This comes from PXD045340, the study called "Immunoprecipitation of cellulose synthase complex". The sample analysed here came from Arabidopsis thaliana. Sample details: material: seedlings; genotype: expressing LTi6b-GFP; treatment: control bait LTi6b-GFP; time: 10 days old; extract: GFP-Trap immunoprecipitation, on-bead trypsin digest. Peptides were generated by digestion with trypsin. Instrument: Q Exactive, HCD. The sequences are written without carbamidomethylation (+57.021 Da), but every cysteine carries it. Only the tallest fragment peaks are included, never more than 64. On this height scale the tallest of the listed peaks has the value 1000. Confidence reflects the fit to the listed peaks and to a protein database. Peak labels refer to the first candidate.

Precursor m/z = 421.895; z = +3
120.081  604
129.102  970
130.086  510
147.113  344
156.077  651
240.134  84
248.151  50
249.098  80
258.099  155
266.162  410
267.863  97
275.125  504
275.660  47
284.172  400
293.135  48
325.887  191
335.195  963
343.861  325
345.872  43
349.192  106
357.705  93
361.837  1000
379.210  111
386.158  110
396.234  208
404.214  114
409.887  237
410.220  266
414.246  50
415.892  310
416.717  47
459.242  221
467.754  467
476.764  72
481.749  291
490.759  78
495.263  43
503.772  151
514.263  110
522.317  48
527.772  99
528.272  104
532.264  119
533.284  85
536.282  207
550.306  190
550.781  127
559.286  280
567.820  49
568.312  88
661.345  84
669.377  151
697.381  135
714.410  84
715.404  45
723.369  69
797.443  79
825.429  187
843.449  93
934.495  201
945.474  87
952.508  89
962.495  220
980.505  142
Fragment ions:
147.113: y_1 +K
284.172: y_2 +H
503.772: y_8^2+
567.820: y_9^2+ +K
414.246: b_3 +EKR
568.312: b_5 +PG
843.449: b_7 +FQ
980.505: b_8 +H
490.759: b_8^2+
559.286: b_9^2+ +H
129.102: y_1-H2O
130.086: y_1-NH3
266.162: y_2-H2O
532.264: y_4-NH3
495.263: y_8-NH3^2+
240.134: b_2-H2O
396.234: b_3-H2O
550.306: b_5-H2O
275.660: b_5-H2O^2+
697.381: b_6-H2O
349.192: b_6-H2O^2+
825.429: b_7-H2O
962.495: b_8-H2O
481.749: b_8-H2O^2+
550.781: b_9-NH3^2+
952.508: a_8
415.892: precursor-H2O^3+
120.081: Imm-F
Proposed sequence: EKRPGFQHHK
Assignment confidence: very high
Alternatives: -
PTMs: none
Elemental formula: C56H86N20O14
Calculated mass: 1262.6632 Da
Matched intensity: 46%
Cleavages seen: 7 of 9
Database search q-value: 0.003
Observed mass: 1262.663 Da